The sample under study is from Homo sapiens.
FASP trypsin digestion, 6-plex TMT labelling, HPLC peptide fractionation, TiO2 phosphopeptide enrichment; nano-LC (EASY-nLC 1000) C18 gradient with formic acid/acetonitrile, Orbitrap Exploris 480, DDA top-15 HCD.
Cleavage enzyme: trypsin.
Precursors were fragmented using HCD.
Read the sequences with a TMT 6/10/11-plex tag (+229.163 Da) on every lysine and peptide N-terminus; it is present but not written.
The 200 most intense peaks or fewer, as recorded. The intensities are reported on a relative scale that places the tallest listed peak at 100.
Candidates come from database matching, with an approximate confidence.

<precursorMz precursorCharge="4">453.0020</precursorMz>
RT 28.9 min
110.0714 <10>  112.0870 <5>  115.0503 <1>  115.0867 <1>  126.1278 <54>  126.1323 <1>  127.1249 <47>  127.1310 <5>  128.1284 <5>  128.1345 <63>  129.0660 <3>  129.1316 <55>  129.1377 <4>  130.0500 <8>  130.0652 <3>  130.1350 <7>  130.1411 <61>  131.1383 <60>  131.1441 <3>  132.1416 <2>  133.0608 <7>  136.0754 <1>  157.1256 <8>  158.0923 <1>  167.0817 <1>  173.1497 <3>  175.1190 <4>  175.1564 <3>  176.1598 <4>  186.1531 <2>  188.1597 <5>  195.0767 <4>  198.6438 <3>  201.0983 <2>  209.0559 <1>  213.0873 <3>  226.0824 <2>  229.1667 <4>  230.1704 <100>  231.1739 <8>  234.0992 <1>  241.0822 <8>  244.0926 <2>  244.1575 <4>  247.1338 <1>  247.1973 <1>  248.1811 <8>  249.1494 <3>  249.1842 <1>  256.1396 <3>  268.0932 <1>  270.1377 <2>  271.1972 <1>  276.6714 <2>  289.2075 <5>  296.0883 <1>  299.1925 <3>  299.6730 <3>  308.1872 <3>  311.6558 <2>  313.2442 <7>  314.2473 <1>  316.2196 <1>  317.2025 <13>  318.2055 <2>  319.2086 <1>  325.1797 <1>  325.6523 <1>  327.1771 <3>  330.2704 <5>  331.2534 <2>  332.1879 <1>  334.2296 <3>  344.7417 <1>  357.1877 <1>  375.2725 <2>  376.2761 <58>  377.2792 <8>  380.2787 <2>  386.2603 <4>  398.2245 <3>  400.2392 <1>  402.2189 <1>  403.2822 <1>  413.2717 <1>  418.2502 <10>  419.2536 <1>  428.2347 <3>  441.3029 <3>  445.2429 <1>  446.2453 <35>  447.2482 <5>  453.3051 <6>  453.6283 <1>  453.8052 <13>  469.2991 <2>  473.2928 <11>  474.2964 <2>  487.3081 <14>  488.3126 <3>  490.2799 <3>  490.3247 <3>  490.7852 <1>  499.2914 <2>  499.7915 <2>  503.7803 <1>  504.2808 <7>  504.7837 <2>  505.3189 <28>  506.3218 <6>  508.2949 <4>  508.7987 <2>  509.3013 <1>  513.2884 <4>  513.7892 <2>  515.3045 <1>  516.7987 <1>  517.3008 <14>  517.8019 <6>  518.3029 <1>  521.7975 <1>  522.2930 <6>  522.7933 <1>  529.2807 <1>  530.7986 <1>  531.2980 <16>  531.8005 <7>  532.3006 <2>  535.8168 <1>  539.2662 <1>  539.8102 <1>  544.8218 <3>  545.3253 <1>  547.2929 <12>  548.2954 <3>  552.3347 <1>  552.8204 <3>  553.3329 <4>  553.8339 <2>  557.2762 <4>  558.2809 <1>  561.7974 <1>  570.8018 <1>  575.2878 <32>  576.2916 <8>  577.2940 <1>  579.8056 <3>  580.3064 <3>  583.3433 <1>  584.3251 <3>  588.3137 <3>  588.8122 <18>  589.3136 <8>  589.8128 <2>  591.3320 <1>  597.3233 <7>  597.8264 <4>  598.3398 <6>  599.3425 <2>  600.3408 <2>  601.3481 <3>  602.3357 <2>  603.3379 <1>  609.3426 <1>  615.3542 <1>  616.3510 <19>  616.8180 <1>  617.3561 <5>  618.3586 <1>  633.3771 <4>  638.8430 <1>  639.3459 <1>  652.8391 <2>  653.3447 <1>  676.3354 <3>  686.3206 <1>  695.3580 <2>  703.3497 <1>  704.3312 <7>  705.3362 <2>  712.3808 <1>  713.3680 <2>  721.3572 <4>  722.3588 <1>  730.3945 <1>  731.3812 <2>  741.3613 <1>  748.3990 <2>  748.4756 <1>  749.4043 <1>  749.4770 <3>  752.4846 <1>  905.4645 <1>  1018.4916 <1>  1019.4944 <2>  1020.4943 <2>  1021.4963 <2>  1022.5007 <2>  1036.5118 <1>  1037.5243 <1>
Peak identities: 376.28 y1, 505.32 y2, 633.38 y3, 748.40 y4, 553.33 y5(2+), 317.20 b1, 446.25 b2, 575.29 b3, 704.33 b4, 531.30 b5(2+), 588.81 b6(2+), 652.84 b7(2+), 487.31 y2-H2O, 244.16 y2-H2O(2+), 616.35 y3-NH3, 308.19 y3-H2O(2+), 730.39 y4-H2O, 731.38 y4-NH3, 544.82 y5-NH3(2+), 609.34 y6-NH3(2+), 428.23 b2-H2O, 557.28 b3-H2O, 686.32 b4-H2O, 522.29 b5-H2O(2+), 579.81 b6-H2O(2+), 289.21 a1, 418.25 a2, 547.29 a3, 676.34 a4, 244.09 int DQ, 473.29 int KD, 584.33 int EKD-H2O, 601.35 int KDQ, 602.34 int EKD, 230.17 cleaved tag, 126.13 tag reporter, 126.13 tag reporter, 127.12 tag reporter, 127.13 tag reporter, 128.13 tag reporter, 128.13 tag reporter, 129.13 tag reporter, 129.14 tag reporter, 130.14 tag reporter, 130.14 tag reporter, 131.14 tag reporter, 131.14 tag reporter, 132.14 tag reporter 13C, 231.17 cleaved tag 13C, 318.21 b1 13C, 377.28 y1 13C, 419.25 a2 13C, 447.25 b2 13C, 474.30 int KD 13C, 488.31 y2-H2O 13C, 506.32 y2 13C, 522.79 b5-H2O(2+) 13C, 531.80 b5(2+) 13C, 532.30 b5(2+) 13C2, 545.33 y5-NH3(2+) 13C, 548.30 a3 13C, 553.83 y5(2+) 13C, 558.28 b3-H2O 13C, 576.29 b3 13C, 577.29 b3 13C2, 580.31 b6-H2O(2+) 13C, 589.31 b6(2+) 13C, 589.81 b6(2+) 13C2, 603.34 int EKD 13C, 617.36 y3-NH3 13C, 618.36 y3-NH3 13C2, 653.34 b7(2+) 13C, 705.34 b4 13C, 749.40 y4 13C
First choice: SEEEKDQEK (99%)
PTMs: only the fixed ones | Explained intensity: 73% | Bond coverage: 8 of 8 | Source protein: STE20-like serine/threonine-protein kinase (SLK, Q9H2G2) | Location: 469-477 | Species: Homo sapiens | Stretches of unproven order: none